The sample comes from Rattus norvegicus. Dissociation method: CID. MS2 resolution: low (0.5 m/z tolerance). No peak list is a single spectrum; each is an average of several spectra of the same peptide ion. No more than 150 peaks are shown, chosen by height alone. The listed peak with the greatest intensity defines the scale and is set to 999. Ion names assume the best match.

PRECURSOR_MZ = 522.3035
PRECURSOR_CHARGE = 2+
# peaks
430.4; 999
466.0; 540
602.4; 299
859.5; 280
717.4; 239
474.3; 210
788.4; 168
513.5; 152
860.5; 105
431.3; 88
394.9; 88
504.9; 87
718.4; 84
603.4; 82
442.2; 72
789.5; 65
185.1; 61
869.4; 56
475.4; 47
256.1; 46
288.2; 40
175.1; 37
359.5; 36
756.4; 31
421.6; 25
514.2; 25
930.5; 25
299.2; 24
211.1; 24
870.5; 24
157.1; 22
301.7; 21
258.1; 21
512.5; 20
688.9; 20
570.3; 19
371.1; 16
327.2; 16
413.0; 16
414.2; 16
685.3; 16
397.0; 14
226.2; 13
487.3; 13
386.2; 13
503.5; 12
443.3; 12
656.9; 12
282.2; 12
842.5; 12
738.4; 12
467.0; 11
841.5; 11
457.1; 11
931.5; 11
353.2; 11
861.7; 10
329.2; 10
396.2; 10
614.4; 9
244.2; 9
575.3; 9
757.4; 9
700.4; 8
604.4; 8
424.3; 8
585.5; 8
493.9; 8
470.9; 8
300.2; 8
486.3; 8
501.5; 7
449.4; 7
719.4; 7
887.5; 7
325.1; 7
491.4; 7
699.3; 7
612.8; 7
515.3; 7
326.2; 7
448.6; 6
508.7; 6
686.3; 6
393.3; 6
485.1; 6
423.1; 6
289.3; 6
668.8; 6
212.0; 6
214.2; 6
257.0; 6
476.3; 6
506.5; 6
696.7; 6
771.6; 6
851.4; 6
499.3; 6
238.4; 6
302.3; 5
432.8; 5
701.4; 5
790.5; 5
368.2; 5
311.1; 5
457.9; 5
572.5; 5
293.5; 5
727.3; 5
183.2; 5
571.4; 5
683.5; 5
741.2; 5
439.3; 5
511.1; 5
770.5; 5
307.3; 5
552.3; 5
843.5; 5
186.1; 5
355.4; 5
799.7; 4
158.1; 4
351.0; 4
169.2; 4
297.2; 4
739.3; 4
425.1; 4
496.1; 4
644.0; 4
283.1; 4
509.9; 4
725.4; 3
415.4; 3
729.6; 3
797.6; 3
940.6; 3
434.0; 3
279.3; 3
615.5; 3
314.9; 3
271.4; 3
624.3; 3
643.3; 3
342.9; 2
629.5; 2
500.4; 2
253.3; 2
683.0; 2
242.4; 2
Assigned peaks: y1 175.1, b2 185.1, b3 256.1, y2 288.2, a4 299.2, y4++ 301.7, y6++ 394.9, y7++ 430.4, b5 442.2, b5 13C 443.3, y8++ 466.0, y3 474.3, y3 13C 475.4, prec-H2O++ 513.5, y4 602.4, y4 13C 603.4, y5 717.4, y5 13C 718.4, b7 756.4, b7 13C 757.4, y6 788.4, y6 13C 789.5, y7 859.5, y7 13C 860.5, b8 869.4, b8 13C 870.5, y8 930.5, y8 13C 931.5
Rank 1: LAAADKWLR
Certainty: 0.99
PTMs: none
Molecular formula: C48H78N14O12
Monoisotopic mass: 1042.5924 Da
Backbone bonds with an ion: 8 of 8
Protein match: Kynurenine/alpha-aminoadipate aminotransferase, mitochondrial (Aadat, Q64602)